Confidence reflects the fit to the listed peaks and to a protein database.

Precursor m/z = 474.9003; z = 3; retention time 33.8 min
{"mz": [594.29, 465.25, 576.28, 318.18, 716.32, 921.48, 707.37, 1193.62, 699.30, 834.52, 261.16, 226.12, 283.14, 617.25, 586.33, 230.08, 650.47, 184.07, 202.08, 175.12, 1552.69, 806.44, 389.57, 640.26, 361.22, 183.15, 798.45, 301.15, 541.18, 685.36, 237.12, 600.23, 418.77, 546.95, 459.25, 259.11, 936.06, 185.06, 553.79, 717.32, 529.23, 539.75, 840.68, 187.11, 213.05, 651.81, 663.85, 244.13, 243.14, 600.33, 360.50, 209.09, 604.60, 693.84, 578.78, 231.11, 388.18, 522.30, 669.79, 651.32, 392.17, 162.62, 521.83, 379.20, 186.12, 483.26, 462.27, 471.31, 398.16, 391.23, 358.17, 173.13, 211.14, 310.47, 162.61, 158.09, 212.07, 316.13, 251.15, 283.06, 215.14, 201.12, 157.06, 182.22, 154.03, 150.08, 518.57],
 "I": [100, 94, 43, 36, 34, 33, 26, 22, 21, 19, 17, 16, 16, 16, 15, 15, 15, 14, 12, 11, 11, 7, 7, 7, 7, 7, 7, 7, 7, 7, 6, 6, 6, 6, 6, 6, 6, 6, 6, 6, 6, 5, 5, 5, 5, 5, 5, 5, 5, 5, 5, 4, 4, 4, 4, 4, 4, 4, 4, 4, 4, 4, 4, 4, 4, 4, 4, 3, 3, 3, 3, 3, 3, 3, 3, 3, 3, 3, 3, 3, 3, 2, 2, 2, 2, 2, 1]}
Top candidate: NDSGKDVIEFGNK
Estimated confidence: almost certain, 99%
Modified residues: none
Calculated mass: 1421.6787 Da
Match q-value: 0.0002
Neutral mass: 1421.679 Da
Order not fixed by the main ion series: N1-D2, G4-K5, N12-K13
Identified fragments:
594.29 y5+
465.25 y4+
576.28 y5-H2O+
318.18 y3+
716.32 b7+
921.48 y8+
707.37 y6+
1193.62 y11+
699.30 b7-NH3+
261.16 y2+
617.25 b6+
230.08 b2+
202.08 a2+
806.44 y7+
301.15 y3-NH3+
600.23 b6-NH3+
553.79 y10++
213.05 b2-NH3+
244.13 y2-NH3+
243.14 int(IE)
388.18 int(DSGK)
186.12 int(GK)
212.07 b2-H2O+
215.14 int(IE-CO)

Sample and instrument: The sample derives from Carassius carassius. Cleaved with trypsin. Tandem mass spectra were obtained on Q Exactive.